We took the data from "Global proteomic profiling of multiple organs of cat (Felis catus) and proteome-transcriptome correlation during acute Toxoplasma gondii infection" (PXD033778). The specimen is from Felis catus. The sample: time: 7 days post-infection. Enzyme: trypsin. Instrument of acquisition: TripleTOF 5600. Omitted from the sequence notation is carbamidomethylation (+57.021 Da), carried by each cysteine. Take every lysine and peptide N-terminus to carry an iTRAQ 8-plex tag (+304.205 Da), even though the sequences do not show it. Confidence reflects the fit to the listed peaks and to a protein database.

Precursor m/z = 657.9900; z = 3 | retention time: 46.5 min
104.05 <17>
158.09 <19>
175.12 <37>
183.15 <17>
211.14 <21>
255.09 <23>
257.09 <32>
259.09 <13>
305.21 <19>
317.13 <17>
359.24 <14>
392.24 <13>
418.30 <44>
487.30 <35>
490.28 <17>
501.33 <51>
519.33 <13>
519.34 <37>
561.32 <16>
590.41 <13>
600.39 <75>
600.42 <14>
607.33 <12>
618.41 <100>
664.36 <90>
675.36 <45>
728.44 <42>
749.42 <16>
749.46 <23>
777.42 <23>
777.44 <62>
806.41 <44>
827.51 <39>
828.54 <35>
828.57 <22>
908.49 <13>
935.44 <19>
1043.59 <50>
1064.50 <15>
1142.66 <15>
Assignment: STGGGLMEEMNAMLAR
Estimated confidence: high, 99%
Modified residues: only the fixed ones
Molecular formula: C73[13C]7H138N23[15N]O27S3
Precursor error: -2.5 ppm
Share of listed intensity explained: 37%
Backbone bonds with an ion: 12 of 15
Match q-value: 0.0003
Organism: Felis catus
Precursor neutral mass: 1970.948 Da
Residues the ladder does not order: T2-G4, L14-A15
Peak labels: 104.05 is imm. M; 158.09 is y1-NH3+; 175.12 is y1+; 317.13 is internal MNA; 359.24 is y3+; 392.24 is b1+; 490.28 is y4+; 561.32 is y5+; 607.33 is b4+; 664.36 is b5+; 675.36 is y6+; 777.44 is b6+; 806.41 is y7+; 908.49 is b7+; 935.44 is y8+; 1064.50 is y9+
Likely interfering peptide: ITVPLVSEVQIAQLR [z=3] - 487.30 is y4+; 519.34 is b2+; 618.41 is b3+; 827.51 is y7+; 1043.59 is y9+